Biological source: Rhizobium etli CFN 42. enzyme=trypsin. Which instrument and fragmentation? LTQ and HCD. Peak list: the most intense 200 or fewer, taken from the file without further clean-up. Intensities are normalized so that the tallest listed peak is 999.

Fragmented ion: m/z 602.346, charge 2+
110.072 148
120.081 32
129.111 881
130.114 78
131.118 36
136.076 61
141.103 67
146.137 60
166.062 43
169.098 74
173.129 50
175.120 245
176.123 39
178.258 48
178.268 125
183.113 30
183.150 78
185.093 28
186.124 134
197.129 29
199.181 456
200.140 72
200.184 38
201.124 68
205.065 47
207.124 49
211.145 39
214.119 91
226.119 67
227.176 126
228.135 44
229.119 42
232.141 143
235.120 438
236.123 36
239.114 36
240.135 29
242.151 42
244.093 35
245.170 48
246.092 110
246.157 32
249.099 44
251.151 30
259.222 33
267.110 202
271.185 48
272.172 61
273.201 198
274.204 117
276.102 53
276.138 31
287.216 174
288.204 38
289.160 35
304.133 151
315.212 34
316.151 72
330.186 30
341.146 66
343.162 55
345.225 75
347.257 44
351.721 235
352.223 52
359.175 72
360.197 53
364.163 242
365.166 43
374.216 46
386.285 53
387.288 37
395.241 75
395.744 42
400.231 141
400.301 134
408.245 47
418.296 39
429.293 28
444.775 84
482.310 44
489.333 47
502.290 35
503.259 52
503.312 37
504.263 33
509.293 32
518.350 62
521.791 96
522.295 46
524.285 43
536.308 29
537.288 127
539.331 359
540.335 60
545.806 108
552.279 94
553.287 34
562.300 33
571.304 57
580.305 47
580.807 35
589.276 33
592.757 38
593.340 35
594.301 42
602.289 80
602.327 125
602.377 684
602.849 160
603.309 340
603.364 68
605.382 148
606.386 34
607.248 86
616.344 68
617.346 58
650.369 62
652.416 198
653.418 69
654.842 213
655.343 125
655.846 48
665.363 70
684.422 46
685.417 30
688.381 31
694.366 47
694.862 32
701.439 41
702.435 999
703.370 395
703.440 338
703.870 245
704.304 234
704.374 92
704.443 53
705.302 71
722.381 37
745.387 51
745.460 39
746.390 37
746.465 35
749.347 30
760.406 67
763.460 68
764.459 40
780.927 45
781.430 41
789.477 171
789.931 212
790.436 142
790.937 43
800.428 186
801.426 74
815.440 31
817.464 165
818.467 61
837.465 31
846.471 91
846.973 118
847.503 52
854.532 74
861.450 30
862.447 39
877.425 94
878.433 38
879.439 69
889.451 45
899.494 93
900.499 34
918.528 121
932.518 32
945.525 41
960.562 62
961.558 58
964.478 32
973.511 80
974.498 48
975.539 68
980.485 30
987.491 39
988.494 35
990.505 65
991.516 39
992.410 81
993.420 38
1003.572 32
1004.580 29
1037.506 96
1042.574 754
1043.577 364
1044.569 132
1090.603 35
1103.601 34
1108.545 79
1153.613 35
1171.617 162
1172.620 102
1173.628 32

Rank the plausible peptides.
ISDVHLGPLPR
Estimated probability: 0.99

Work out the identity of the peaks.
539.331  y5
175.120  y1
652.416  y6
789.477  y7
110.072  immonium H
537.288  y10-NH3 2+
545.806  y10 2+
552.279  b5
444.775  y8 2+
395.241  y7 2+
316.151  b3
665.363  b6
653.418  y6 isotope
201.124  b2
272.172  y2
540.335  y5 isotope
173.129  a2
482.310  y4
524.285  a5
395.744  y7 2+ isotope
176.123  y1 isotope
722.381  b7
502.290  y9 2+
1090.603  y10
593.340  p-H2O 2+
553.287  b5 isotope
1003.572  y9
932.518  b9
183.113  b2-H2O
1004.580  y9 isotope